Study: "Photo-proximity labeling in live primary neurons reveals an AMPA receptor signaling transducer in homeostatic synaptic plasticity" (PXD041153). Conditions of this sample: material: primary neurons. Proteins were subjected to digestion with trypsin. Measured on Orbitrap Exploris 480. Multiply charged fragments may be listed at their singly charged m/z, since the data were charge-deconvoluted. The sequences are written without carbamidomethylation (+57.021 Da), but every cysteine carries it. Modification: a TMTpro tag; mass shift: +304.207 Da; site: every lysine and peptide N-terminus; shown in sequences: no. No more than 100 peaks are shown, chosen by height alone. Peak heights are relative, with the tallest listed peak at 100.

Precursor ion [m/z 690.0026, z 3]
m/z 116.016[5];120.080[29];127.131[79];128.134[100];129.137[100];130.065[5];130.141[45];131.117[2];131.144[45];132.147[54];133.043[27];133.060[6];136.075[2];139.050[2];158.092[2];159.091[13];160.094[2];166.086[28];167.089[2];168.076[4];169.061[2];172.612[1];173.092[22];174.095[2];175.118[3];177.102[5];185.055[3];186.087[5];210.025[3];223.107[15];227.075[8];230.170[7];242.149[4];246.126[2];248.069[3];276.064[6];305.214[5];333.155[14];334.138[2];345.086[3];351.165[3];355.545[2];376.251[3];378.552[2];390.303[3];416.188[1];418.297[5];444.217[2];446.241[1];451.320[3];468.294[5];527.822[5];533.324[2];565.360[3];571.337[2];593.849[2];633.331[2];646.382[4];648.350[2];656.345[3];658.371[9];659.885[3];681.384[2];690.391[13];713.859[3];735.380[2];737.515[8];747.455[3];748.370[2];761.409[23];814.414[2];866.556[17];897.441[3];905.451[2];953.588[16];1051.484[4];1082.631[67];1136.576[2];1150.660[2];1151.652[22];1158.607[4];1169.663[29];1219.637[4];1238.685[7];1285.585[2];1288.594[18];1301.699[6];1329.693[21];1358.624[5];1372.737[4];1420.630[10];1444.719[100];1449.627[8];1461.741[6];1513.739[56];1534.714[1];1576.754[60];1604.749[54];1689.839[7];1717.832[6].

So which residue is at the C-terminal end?
Phenylalanine, i.e. F.

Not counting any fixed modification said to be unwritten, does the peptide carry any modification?
Nope.

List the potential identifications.
KESESCDCLQGF (prob. 99%)

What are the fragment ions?
166.086 → y1
223.107 → y2
351.165 → y3
737.515 → b1
866.556 → b2
953.588 → b3
1082.631 → b4
1169.663 → b5
1329.693 → b6
1444.719 → b7
1604.749 → b8
1717.832 → b9
333.155 → y3-H2O
334.138 → y3-NH3
446.241 → y4-H2O
468.294 → b3-H2O^2+
1151.652 → b5-H2O
656.345 → b6-H2O^2+
713.859 → b7-H2O^2+
1301.699 → a6
1576.754 → a8
1689.839 → a9
158.092 → int. QG-CO
186.087 → int. QG
242.149 → int. LQ
248.069 → int. SC
276.064 → int. CD
120.080 → F immonium
133.043 → C(cam) immonium
305.214 → tag ion
127.131 → reporter ion
128.134 → reporter ion
129.137 → reporter ion
130.141 → reporter ion
131.144 → reporter ion
132.147 → reporter ion
167.089 → y1 M+1

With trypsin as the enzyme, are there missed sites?
The sequence shows 1: after K1.